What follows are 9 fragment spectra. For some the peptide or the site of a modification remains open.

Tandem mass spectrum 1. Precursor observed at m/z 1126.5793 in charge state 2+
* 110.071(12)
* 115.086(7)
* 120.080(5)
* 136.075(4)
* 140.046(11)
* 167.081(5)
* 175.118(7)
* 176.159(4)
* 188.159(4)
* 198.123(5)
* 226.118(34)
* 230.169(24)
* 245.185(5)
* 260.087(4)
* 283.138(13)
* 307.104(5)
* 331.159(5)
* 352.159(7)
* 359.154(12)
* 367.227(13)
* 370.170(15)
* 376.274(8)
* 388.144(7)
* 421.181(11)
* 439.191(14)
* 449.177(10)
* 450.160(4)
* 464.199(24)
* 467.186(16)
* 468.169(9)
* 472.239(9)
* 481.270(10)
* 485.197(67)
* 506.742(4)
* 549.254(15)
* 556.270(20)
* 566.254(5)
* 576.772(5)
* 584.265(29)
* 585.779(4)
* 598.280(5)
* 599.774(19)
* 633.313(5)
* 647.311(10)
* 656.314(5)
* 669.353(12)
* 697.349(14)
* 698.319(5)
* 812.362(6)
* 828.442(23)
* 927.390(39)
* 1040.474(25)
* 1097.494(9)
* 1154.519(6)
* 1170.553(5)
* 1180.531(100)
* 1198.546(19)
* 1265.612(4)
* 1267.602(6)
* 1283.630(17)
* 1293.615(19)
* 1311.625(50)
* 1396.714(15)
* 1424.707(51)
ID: [+229.1629]-HNGC[+57.0215]NDLGTLIPQGSDVIL
Confidence: confident, 99%
Other contenders: -
Backbone bonds with an ion: 11 of 18
Residues whose order the peaks leave open: G3-C4, P12-V17
Fragment assignments: 110.07 [immonium H]; 198.12 [internal-PQ-28]; 226.12 [internal-PQ]; 230.17 [intact tag]; 245.19 [y2]; 260.09 [internal-GSD]; 283.14 [internal-PQG]; 359.15 [internal-GSDV]; 367.23 [b1]; 370.17 [internal-PQGS]; 388.14 [internal-QGSD]; 481.27 [b2]; 485.20 [internal-PQGSD]; 584.27 [internal-PQGSDV]; 599.77 [b9^2]; 647.31 [b10-18^2]; 656.31 [b10^2]; 698.32 [b4]; 812.36 [b5]; 828.44 [y8]; 927.39 [b6]; 1040.47 [b7]; 1097.49 [b8]; 1170.55 [a9]; 1180.53 [b9-18]; 1198.55 [b9]; 1283.63 [a10]; 1293.62 [b10-18]; 1311.63 [b10]; 1396.71 [a11]; 1424.71 [b11]

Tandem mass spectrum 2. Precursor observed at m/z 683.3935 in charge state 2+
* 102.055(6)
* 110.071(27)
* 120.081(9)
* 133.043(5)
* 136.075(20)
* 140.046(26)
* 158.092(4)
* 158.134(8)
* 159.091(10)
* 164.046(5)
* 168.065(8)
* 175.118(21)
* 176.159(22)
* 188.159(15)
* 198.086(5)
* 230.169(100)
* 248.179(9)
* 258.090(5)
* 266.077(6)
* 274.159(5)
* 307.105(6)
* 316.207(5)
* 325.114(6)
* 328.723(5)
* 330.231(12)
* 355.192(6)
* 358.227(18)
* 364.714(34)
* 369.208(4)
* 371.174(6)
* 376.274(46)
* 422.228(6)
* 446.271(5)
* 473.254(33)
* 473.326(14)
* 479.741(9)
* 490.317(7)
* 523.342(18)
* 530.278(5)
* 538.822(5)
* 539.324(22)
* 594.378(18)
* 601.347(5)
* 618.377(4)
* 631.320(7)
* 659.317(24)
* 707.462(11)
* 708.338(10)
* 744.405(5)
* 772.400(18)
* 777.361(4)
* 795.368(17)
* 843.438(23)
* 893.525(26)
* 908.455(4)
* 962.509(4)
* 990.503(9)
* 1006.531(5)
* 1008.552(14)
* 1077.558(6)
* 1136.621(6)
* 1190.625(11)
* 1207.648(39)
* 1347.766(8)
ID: unassigned

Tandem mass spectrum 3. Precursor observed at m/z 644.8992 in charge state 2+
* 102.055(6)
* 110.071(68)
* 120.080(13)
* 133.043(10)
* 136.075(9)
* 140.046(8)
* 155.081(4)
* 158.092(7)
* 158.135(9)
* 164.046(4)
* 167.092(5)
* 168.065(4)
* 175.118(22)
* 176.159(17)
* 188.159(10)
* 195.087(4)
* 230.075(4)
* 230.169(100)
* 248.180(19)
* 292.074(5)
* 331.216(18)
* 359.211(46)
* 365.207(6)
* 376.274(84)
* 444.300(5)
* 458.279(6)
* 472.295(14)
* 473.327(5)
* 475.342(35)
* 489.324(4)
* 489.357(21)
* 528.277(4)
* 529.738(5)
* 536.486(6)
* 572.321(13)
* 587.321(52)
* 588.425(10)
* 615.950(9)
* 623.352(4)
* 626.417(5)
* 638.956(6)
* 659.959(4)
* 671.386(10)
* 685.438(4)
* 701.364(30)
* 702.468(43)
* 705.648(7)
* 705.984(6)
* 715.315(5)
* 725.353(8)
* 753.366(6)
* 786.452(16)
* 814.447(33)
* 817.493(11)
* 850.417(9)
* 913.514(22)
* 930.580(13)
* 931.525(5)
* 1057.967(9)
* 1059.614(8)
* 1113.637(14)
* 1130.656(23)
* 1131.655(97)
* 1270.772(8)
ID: [+229.1629]-ELDNIVK[+229.1629]
Confidence: fairly confident, 95%
Other contenders: -
Backbone bonds with an ion: 6 of 6
Residues whose order the peaks leave open: none
Fragment assignments: 102.06 [immonium E]; 230.17 [intact tag]; 331.22 [a1]; 359.21 [b1]; 376.27 [y1]; 444.30 [a2]; 472.30 [b2]; 475.34 [y2]; 587.32 [b3]; 588.43 [y3]; 685.44 [y4-17]; 701.36 [b4]; 702.47 [y4]; 786.45 [a5]; 814.45 [b5]; 817.49 [y5]; 913.51 [b6]; 930.58 [y6]

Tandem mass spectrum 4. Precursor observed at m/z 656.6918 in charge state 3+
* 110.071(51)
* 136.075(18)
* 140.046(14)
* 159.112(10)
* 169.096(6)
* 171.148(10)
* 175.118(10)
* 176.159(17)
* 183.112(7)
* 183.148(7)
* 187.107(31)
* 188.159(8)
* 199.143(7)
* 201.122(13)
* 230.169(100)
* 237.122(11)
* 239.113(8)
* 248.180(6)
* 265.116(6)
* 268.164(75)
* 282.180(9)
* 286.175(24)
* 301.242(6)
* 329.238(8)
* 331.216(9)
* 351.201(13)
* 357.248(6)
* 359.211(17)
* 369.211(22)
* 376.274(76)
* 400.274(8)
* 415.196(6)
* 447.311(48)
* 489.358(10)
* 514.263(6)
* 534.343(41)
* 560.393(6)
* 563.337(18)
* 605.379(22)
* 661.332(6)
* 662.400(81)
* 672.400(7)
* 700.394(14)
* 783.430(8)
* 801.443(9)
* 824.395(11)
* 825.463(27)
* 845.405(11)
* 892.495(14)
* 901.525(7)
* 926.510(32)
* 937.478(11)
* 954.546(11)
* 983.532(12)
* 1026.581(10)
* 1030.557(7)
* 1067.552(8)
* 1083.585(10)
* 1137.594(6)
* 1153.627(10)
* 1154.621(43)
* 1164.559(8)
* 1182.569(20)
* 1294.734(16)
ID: [+229.1629]-GLYHTHEDEPLAK[+229.1629]
Confidence: confident, 99%
Other contenders: -
Backbone bonds with an ion: 10 of 12
Residues whose order the peaks leave open: G1-L2, E9-P10
Fragment assignments: 110.07 [immonium H]; 136.08 [immonium Y]; 230.17 [intact tag]; 282.18 [internal-PLA]; 376.27 [y1]; 400.27 [b2]; 447.31 [y2]; 560.39 [y3]; 563.34 [b3]; 672.40 [a4]; 700.39 [b4]; 783.43 [b5-18]; 801.44 [b5]; 1030.56 [y7]; 1067.55 [b7]; 1164.56 [b8-18]; 1182.57 [b8]

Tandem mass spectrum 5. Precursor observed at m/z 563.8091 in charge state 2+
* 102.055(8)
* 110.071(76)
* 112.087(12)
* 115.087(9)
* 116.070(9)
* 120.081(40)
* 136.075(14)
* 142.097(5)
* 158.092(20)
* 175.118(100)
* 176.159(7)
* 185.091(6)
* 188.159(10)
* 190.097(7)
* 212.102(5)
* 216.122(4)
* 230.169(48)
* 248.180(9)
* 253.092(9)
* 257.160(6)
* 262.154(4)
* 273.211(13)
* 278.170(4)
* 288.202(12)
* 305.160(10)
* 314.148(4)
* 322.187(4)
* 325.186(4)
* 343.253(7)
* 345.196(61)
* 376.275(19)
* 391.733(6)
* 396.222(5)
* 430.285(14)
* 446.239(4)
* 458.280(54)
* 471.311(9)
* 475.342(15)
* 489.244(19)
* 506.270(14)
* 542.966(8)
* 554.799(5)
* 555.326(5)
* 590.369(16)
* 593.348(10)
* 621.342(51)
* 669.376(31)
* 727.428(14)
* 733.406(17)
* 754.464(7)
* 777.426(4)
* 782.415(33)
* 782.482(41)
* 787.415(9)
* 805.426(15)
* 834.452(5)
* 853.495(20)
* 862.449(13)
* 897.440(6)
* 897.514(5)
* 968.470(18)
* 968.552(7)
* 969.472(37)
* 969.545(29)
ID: [+229.1629]-DLYPSFR
Confidence: leaning, 65%
Other contenders: -
Fragment assignments: 112.09 [immonium R-17]; 120.08 [immonium F]; 136.08 [immonium Y]; 158.09 [y1-17]; 175.12 [y1]; 185.09 [internal-PS]; 230.17 [intact tag]; 305.16 [y2-17]; 322.19 [y2]; 345.20 [b1]; 430.29 [a2]; 458.28 [b2]; 489.24 [y4-17]; 506.27 [y4]; 554.80 [prec-18^2]; 593.35 [a3]; 621.34 [b3]; 782.42 [y6]; 787.42 [b5-18]; 805.43 [b5]

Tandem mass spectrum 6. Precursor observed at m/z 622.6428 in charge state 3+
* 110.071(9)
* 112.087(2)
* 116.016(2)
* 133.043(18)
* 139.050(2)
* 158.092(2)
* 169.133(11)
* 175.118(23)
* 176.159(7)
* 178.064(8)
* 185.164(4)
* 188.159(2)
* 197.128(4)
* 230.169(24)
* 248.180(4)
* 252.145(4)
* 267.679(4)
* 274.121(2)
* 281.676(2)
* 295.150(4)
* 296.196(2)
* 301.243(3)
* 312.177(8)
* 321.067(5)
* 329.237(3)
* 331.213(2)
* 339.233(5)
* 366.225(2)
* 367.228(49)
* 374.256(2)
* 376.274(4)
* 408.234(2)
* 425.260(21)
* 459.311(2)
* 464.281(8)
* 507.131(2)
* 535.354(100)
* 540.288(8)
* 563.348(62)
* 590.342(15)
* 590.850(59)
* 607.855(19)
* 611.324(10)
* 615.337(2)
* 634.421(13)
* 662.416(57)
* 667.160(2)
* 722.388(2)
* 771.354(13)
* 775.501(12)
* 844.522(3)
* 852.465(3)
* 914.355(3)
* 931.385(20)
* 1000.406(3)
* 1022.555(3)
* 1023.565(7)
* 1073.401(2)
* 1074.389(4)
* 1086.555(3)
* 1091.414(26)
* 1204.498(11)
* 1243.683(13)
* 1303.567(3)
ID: no confident match

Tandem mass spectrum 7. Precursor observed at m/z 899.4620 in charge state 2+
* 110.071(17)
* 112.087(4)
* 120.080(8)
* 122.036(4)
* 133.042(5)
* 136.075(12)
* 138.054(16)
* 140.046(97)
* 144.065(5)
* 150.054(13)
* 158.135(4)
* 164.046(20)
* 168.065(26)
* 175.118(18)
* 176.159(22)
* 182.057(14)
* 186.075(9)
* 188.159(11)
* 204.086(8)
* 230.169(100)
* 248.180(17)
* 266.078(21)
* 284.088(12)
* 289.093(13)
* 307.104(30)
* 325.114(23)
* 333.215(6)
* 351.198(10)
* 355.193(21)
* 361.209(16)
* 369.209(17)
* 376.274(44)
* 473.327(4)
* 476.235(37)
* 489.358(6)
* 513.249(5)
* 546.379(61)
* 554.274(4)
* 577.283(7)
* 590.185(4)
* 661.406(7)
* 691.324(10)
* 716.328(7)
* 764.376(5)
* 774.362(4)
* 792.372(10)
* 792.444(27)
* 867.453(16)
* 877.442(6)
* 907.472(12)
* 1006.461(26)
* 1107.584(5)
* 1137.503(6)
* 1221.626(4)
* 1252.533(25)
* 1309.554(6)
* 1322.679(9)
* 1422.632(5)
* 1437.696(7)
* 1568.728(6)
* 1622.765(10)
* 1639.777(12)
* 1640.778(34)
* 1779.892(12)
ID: no confident match

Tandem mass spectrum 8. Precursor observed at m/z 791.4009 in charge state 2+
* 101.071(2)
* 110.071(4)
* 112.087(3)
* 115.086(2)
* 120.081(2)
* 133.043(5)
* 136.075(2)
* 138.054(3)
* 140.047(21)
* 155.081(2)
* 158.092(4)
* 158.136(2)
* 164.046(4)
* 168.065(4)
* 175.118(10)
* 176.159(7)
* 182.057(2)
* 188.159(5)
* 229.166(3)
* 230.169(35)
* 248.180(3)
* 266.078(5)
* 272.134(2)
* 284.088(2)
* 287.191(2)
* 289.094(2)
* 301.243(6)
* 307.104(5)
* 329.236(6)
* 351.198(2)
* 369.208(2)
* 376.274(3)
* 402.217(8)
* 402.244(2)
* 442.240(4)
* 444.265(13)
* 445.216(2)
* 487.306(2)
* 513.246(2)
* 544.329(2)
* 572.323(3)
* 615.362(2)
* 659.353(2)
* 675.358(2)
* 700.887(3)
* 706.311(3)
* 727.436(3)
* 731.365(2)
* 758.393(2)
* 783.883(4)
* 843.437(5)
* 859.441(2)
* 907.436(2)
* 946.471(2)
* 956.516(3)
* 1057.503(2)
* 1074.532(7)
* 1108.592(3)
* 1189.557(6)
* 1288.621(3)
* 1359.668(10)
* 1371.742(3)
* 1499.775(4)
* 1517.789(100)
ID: [+229.1629]-VDQSTM[+15.9949]IC[+57.0215]IGGR
Confidence: fairly confident, 85%
Other contenders: -
Backbone bonds with an ion: 7 of 11
Residues whose order the peaks leave open: T5-M6, I7-C8, I9-G11
Fragment assignments: 101.07 [immonium Q]; 112.09 [immonium R-17]; 133.04 [immonium C(cam)]; 158.09 [y1-17]; 175.12 [y1]; 230.17 [intact tag]; 272.13 [y3-17]; 301.24 [a1]; 329.24 [b1]; 402.24 [y4]; 444.27 [b2]; 544.33 [a3]; 572.32 [b3]; 659.35 [b4]; 675.36 [y6]; 758.39 [y7-64]; 843.44 [b6-64]; 859.44 [y8-64]; 907.44 [b6]; 946.47 [y9-64]; 956.52 [b7-64]; 1074.53 [y10-64]; 1189.56 [y11-64]

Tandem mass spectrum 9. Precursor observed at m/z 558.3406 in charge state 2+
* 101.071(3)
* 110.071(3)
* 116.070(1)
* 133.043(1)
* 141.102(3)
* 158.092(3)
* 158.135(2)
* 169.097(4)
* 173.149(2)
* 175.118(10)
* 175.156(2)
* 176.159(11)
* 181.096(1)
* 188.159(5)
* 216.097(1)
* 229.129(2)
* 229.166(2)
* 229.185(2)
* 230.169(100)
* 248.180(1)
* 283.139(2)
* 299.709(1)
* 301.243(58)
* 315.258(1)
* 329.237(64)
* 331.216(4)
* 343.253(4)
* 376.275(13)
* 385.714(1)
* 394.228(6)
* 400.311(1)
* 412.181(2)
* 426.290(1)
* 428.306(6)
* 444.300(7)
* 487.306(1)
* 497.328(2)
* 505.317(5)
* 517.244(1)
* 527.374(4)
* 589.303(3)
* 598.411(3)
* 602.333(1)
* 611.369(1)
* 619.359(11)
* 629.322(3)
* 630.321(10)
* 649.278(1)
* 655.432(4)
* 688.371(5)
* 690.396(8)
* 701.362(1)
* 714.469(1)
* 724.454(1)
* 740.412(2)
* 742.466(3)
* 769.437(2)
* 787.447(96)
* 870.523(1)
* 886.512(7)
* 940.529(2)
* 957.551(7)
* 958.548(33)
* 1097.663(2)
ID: [+229.1629]-VVVAGSQAR
Confidence: confident, 98%
Other contenders: -
Backbone bonds with an ion: 8 of 8
Residues whose order the peaks leave open: none
Fragment assignments: 101.07 [immonium Q]; 158.09 [y1-17]; 175.12 [y1]; 216.10 [internal-SQ]; 229.13 [y2-17]; 230.17 [intact tag]; 301.24 [a1]; 329.24 [b1]; 385.71 [y8-17^2]; 394.23 [y8^2]; 400.31 [a2]; 428.31 [b2]; 527.37 [b3]; 589.30 [y6]; 598.41 [b4]; 655.43 [b5]; 688.37 [y7]; 714.47 [a6]; 724.45 [b6-18]; 742.47 [b6]; 787.45 [y8]; 870.52 [b7]

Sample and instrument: Species of origin: Nematostella vectensis. Peptides were generated by digestion with trypsin. The spectra were recorded on Q Exactive.